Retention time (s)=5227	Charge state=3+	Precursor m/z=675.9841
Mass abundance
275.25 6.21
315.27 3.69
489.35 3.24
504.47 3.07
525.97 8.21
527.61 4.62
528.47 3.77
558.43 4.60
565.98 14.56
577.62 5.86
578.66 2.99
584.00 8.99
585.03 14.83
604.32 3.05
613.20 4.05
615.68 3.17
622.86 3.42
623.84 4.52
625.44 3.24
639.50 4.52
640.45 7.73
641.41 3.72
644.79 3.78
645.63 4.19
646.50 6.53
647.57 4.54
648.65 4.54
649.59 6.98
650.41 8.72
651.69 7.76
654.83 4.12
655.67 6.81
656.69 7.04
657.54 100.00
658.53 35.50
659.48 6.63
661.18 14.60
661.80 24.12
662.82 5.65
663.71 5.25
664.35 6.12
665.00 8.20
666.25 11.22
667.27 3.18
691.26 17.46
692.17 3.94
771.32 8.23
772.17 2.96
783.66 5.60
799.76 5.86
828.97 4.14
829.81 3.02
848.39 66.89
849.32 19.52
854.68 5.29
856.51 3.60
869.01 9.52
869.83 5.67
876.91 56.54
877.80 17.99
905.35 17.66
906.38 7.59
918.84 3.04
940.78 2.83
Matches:
1) [+57.0215]-C[+57.0215]GGPGC[+57.0215]GGLVTVAHNAWQK (0.80)
Peaks accounted for:
771.32	y14++
848.39	y16++ +PG
565.98	y16+++
905.35	y18++ +GG
691.26	y13++ or b14++

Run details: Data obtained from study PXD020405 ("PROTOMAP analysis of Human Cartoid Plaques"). The specimen is from Homo sapiens. The protein sample was treated with trypsin for digestion. Acquired with CID fragmentation. Fragment m/z values are accurate only to about 0.5.